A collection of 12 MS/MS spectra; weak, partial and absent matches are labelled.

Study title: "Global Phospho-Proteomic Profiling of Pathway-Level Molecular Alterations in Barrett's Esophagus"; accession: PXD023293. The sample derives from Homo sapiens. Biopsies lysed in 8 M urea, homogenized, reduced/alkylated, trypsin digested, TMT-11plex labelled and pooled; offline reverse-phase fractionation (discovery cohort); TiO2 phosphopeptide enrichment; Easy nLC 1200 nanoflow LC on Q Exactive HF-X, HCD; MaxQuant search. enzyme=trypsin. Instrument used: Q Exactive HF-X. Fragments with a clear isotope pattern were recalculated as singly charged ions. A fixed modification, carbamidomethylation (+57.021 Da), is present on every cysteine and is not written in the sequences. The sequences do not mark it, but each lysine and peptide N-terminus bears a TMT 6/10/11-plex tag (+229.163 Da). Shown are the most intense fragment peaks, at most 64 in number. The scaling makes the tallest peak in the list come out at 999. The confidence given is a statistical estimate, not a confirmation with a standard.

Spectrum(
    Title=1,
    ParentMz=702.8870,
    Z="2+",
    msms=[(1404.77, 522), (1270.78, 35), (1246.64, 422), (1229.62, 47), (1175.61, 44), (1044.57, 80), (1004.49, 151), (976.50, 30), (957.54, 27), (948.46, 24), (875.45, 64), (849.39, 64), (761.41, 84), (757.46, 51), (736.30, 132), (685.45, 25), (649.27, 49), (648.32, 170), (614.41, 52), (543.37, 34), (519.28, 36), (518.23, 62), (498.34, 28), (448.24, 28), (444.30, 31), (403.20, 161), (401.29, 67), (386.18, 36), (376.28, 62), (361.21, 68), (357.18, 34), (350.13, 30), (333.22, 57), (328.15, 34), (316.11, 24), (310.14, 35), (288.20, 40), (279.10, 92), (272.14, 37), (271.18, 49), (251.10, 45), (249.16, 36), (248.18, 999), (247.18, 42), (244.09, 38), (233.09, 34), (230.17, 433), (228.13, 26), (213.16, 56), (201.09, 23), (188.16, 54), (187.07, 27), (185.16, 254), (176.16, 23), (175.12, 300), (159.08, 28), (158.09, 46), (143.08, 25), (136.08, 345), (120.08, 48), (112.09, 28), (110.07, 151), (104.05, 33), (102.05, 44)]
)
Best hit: MSAEINEIIR
Estimated confidence: 0.99
Mass error: -3.6 ppm; Cleavages seen: 9 of 9; Stretches of unproven order: none
Matched peaks: parent 1404.77; cleaved tag 230.17; y1 175.12; b4 648.32; b7 1004.49; b5 761.41; y9 1044.57; b1 361.21; y3 401.29; b6 875.45; a1 333.22; y6 757.46; y2-NH3 271.18; y1-NH3 158.09; E immonium 102.05; y2 288.20; b3 519.28; int(EIN) 357.18; M immonium 104.05; a7 976.50; b2 448.24; R-NH3 immonium 112.09; y8 957.54

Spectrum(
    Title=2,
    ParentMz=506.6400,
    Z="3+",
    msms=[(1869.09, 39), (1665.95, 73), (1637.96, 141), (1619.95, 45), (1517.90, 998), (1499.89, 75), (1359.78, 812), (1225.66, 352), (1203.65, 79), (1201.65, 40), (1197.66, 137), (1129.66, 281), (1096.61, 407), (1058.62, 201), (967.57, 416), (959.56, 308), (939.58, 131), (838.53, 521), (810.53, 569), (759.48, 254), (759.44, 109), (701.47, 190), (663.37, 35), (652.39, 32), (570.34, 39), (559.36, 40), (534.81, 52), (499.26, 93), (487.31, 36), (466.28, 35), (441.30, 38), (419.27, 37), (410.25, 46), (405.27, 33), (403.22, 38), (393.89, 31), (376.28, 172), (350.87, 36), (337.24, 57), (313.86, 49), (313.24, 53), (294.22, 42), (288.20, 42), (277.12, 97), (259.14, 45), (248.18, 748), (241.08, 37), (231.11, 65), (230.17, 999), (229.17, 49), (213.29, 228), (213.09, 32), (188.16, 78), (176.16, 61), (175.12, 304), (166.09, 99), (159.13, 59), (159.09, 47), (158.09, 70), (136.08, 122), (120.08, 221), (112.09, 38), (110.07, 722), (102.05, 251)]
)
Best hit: KGDAEVAITR
Estimated confidence: 0.90
Mass error: +0.2 ppm; Cleavages seen: 6 of 9; Stretches of unproven order: G2-D3, A4-E5, I8-T9
Matched peaks: cleaved tag 230.17; parent 1517.90; b5 959.56; y1 175.12; b7 1129.66; b3 759.48; E immonium 102.05; b6 1058.62; y7 759.44; y1-NH3 158.09; y2-NH3 259.14; b1++ 294.22; y5 559.36; R-NH3 immonium 112.09

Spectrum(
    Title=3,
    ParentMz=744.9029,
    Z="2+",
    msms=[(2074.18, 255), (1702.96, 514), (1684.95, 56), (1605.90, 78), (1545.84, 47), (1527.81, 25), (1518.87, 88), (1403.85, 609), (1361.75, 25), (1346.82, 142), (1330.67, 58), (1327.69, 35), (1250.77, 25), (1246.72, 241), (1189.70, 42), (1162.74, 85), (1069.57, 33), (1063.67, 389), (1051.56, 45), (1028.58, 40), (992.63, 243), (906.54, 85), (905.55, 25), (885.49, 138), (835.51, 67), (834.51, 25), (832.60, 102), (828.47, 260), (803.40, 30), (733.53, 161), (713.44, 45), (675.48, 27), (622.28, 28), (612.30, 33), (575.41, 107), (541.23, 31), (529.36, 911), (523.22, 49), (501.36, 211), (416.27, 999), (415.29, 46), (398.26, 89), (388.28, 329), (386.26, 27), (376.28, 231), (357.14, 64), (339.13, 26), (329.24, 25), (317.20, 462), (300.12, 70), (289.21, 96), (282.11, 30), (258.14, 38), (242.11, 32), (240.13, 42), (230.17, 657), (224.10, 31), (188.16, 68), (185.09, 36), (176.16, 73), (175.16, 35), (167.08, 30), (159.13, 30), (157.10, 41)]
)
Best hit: VTEEDFYK
Estimated confidence: 0.90
Mass error: -0.1 ppm; Cleavages seen: 3 of 7; Stretches of unproven order: T2-D5, F6-Y7
Matched peaks: cleaved tag 230.17; y1 376.28; b5 803.40; b1 329.24

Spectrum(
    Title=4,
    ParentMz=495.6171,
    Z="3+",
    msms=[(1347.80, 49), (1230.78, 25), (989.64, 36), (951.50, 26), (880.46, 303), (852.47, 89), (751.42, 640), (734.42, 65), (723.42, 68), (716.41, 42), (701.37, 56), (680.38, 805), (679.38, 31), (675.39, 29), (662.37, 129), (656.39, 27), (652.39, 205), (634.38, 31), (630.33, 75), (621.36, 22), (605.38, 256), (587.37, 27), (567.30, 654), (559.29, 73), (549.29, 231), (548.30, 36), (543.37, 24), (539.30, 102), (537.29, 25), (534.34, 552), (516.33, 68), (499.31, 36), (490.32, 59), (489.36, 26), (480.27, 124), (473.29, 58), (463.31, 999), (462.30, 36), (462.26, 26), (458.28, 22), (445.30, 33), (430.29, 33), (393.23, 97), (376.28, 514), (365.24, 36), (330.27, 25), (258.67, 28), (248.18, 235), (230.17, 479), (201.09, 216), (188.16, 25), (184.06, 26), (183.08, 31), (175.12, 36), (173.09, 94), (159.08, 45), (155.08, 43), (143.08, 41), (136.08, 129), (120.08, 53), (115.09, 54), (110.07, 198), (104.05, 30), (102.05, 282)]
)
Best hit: YSSLAEAASK
Estimated confidence: 0.99
Mass error: +0.4 ppm; Cleavages seen: 9 of 9; Stretches of unproven order: none
Matched peaks: y2 463.31; b4 680.38; b3 567.30; b5 751.42; y3 534.34; y1 376.28; cleaved tag 230.17; b6 880.46; E immonium 102.05; y4 605.38; b3-H2O 549.29; int(AE) 201.09; a4 652.39; Y immonium 136.08; b4-H2O 662.37; b2 480.27; a3 539.30; b1 393.23; int(AE-CO) 173.09; a6 852.47; y3-H2O 516.33; a5 723.42; y5 734.42; int(AA-CO) 115.09; int(AS) 159.08; y5-H2O 716.41; int(AA) 143.08; a1 365.24; y2-H2O 445.30; int(AE-H2O) 183.08; y3-H2O++ 258.67; y4-H2O 587.37; b7 951.50; b2-H2O 462.26

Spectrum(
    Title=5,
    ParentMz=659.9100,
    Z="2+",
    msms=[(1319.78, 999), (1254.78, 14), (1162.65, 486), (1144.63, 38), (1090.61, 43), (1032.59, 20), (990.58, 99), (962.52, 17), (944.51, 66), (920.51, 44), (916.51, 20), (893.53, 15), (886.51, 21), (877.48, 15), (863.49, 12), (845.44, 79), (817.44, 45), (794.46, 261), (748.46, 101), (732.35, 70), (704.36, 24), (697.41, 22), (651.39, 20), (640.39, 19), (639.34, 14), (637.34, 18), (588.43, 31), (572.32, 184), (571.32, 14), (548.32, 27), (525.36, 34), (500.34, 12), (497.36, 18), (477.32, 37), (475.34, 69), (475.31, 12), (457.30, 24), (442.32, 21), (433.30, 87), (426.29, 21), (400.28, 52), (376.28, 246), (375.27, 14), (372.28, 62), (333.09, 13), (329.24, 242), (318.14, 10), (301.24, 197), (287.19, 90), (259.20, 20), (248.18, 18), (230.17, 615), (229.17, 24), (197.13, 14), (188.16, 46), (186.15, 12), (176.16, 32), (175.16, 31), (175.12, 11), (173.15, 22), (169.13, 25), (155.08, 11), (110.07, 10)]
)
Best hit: VPVPGYTK
Estimated confidence: 0.99
Mass error: -0.6 ppm; Cleavages seen: 7 of 7; Stretches of unproven order: none
Matched peaks: cleaved tag 230.17; y5 794.46; y1 376.28; b1 329.24; a1 301.24; y7 990.58; y2 477.32; b3 525.36; y4 697.41; b2 426.29; y3 640.39; a3 497.36; y6 893.53; int(PGY) 318.14

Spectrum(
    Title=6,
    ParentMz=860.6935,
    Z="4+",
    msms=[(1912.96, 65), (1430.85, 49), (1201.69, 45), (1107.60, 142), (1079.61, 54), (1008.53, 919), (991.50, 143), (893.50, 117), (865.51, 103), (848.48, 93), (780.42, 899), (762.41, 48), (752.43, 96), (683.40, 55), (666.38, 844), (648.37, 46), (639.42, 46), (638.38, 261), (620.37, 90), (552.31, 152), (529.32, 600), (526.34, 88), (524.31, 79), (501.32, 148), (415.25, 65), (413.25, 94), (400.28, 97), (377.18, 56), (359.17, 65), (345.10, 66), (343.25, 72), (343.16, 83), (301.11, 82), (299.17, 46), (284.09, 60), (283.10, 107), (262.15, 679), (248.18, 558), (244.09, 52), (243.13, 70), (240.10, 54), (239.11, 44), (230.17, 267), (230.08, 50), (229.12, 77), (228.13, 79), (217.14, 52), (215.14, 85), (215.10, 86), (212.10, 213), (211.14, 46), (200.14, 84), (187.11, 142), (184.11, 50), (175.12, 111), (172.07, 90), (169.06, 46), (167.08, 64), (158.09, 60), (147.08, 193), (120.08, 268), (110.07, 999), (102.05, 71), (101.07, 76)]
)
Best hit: GAGHPCYLDKPEEWHTGLLDFLQGLQ
Estimated confidence: 0.60
Matched peaks: H immonium 110.07; F immonium 120.08; cleaved tag 230.17; y1 147.08; b4 552.31; a4 524.31; Q immonium 101.07; E immonium 102.05; y2-NH3 243.13; b13 1912.96; b3 415.25; y3-H2O 299.17

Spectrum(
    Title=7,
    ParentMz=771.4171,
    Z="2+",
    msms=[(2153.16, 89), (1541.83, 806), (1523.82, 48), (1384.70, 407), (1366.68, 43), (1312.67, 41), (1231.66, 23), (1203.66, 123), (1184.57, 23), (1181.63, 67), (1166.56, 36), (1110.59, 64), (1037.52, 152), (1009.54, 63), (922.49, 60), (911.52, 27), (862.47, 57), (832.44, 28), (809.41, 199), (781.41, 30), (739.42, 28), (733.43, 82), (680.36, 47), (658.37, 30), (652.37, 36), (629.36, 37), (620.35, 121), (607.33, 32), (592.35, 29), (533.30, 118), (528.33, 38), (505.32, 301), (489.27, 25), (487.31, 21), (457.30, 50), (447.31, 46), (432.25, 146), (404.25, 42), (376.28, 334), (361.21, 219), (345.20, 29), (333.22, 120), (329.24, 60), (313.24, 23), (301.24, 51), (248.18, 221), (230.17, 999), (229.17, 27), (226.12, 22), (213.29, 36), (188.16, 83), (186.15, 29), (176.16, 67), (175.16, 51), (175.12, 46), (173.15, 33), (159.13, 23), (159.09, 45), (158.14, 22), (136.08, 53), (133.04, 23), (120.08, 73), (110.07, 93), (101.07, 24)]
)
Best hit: MATFEIDEK
Estimated confidence: 0.99
Mass error: -1.1 ppm; Cleavages seen: 8 of 8; Stretches of unproven order: none
Matched peaks: cleaved tag 230.17; parent 1541.83; y1 376.28; y2 505.32; b1 361.21; b5 809.41; b7 1037.52; b2 432.25; y3 620.35; a1 333.22; b3 533.30; y4 733.43; F immonium 120.08; y8 1181.63; y7 1110.59; y6 1009.54; b6 922.49; y5 862.47; b4 680.36; a2 404.25; b8 1166.56; a4 652.37; a5 781.41; y2-H2O 487.31

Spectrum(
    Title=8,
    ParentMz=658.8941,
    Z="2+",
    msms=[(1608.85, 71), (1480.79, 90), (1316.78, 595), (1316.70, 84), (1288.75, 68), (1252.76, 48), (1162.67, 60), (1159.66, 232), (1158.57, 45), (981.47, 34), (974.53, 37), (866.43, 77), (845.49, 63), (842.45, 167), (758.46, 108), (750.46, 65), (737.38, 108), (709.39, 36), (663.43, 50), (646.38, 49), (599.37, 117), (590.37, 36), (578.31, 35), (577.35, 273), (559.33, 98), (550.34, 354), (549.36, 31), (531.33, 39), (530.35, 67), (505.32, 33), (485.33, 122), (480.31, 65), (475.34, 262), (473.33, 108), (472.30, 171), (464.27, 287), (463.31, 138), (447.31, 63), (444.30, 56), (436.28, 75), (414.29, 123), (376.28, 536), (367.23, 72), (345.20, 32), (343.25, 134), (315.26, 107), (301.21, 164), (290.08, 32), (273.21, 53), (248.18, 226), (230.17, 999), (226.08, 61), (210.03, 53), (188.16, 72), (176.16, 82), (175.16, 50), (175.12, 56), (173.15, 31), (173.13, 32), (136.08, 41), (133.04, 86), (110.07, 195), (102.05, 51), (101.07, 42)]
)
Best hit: LESPADVK
Estimated confidence: 0.99
Mass error: -1.3 ppm; Cleavages seen: 6 of 7; Stretches of unproven order: P4-A5
Matched peaks: cleaved tag 230.17; parent 1316.78; y1 376.28; y2 475.34; b2 472.30; b6 842.45; b1 343.25; y5 758.46; a1 315.26; b3 559.33; y6 845.49; a2 444.30; E immonium 102.05; a3 531.33; y7 974.53; y3 590.37

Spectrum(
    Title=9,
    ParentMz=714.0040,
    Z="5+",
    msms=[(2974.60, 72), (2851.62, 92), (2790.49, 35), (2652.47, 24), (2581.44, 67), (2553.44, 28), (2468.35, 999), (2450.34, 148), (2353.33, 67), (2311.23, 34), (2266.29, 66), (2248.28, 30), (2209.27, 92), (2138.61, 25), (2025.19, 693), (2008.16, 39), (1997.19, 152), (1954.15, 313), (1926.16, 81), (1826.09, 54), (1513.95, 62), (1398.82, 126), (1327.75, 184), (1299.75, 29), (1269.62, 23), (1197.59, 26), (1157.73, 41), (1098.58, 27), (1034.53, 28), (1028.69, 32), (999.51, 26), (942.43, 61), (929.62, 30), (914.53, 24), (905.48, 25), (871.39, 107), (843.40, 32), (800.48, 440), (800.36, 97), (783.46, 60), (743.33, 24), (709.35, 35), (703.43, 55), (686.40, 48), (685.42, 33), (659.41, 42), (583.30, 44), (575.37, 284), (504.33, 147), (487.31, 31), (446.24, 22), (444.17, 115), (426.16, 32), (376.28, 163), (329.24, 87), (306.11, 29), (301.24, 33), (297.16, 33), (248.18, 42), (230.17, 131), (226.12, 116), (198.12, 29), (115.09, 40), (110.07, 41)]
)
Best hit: LKASAVESLRPSQQAPSGSDLANPQAQK
Estimated confidence: 0.99
Mass error: +0.1 ppm; Cleavages seen: 18 of 27; Stretches of unproven order: L1-A5, S8-R10, P11-Q13, P16-S17
Matched peaks: b20 2468.35; b15 2025.19; y5 800.48; b14 1954.15; y3 575.37; y1 376.28; a15 1997.19; b20-H2O 2450.34; y2 504.33; cleaved tag 230.17; int(PQ) 226.12; int(PSGSD) 444.17; b17 2209.27; a14 1926.16; b25-NH3 2974.60; b21 2581.44; b19 2353.33; b18 2266.29; b10 1513.95; y5-NH3 783.46; y4 703.43; b13 1826.09; y4-NH3 686.40; b7 1157.73; b15-NH3 2008.16; int(QAP) 297.16; y4-H2O 685.42; b6 1028.69; y2-NH3 487.31; b18-H2O 2248.28; b5 929.62; int(PQ-CO) 198.12; a21 2553.44; b22 2652.47; y6 914.53

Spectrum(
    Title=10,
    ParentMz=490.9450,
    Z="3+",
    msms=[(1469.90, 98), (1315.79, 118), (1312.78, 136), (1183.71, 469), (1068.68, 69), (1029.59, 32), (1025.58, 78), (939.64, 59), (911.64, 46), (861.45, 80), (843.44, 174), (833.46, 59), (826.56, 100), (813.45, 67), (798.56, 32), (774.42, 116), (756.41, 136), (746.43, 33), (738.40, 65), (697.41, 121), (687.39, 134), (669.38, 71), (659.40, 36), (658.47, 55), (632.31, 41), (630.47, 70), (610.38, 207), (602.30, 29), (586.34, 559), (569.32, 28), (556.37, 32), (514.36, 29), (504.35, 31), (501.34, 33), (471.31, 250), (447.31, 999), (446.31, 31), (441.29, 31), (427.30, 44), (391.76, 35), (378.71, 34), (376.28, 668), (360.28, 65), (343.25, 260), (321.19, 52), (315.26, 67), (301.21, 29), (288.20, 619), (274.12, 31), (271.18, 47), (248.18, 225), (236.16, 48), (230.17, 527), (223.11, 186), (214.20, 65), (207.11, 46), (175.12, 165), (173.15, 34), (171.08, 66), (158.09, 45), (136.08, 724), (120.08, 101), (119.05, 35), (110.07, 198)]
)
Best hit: LQDTSSYAK
Estimated confidence: 0.99
Mass error: +0.0 ppm; Cleavages seen: 8 of 8; Stretches of unproven order: none
Matched peaks: y2 447.31; Y immonium 136.08; y1 376.28; b3 586.34; cleaved tag 230.17; b1 343.25; b2 471.31; y3 610.38; b6-H2O 843.44; b5-H2O 756.41; b4 687.39; y4 697.41; b5 774.42; b6 861.45; b4-H2O 669.38; a1 315.26; a6 833.46; a4 659.40; a5 746.43; b3-NH3 569.32

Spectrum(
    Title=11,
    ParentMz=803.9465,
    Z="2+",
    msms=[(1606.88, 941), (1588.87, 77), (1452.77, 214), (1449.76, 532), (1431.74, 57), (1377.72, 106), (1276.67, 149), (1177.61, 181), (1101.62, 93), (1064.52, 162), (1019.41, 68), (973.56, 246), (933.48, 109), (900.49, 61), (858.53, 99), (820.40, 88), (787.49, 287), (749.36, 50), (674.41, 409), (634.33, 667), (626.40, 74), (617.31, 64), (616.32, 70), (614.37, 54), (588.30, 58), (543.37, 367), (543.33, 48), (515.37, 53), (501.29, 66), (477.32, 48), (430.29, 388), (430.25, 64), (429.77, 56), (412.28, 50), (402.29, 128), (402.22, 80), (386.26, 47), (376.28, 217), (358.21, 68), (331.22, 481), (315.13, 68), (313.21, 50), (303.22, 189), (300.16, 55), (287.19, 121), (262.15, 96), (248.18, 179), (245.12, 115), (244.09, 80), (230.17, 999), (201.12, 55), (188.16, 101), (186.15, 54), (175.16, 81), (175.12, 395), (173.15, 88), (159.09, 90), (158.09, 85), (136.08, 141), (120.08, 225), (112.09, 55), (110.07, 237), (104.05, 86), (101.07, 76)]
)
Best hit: TVLMLADQMISR
Estimated confidence: 0.99
Mass error: -0.0 ppm; Cleavages seen: 10 of 11; Stretches of unproven order: M9-I10
Matched peaks: cleaved tag 230.17; parent 1606.88; y5 634.33; b1 331.22; b4 674.41; y1 175.12; b2 430.29; b3 543.37; b5 787.49; b7 973.56; a1 303.22; y10 1177.61; y9 1064.52; y11 1276.67; a2 402.29; y2-NH3 245.12; y8 933.48; b6 858.53; y2 262.15; b8 1101.62; y7 820.40; M immonium 104.05; y1-NH3 158.09; int(DQ) 244.09; Q immonium 101.07; y5-H2O 616.32; int(ADQ) 315.13; y3-NH3 358.21; y5-NH3 617.31; int(LAD) 300.16; R-NH3 immonium 112.09; int(IS) 201.12; a3 515.37; b2-H2O 412.28; y6 749.36

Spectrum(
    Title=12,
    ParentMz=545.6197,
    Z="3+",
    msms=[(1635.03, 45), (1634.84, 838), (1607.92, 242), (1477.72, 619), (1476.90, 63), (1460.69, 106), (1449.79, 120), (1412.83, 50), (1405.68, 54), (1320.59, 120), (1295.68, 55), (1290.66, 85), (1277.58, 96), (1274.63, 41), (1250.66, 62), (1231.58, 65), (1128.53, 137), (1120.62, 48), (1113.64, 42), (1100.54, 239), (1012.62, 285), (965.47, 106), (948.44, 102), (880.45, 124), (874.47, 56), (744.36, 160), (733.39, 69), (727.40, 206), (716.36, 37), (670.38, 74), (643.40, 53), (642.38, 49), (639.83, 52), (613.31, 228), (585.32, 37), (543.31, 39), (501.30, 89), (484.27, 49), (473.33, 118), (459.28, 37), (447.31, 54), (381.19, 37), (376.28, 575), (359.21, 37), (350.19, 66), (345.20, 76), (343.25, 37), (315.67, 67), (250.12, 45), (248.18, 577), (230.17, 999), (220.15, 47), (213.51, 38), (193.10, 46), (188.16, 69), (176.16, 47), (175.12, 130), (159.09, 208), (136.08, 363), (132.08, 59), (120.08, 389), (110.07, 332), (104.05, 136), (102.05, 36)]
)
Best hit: DREMFGYMK
Estimated confidence: 0.99
Mass error: +0.6 ppm; Cleavages seen: 8 of 8; Stretches of unproven order: none
Matched peaks: cleaved tag 230.17; parent 1634.84; y1 376.28; F immonium 120.08; Y immonium 136.08; a7 1100.54; b3-NH3 613.31; y4 727.40; b4-NH3 744.36; b7 1128.53; M immonium 104.05; b6 965.47; b6-NH3 948.44; b2 501.30; y8 1290.66; b1 345.20; y3 670.38; b3++ 315.67; y5 874.47; b2-NH3 484.27; b4++ 381.19; E immonium 102.05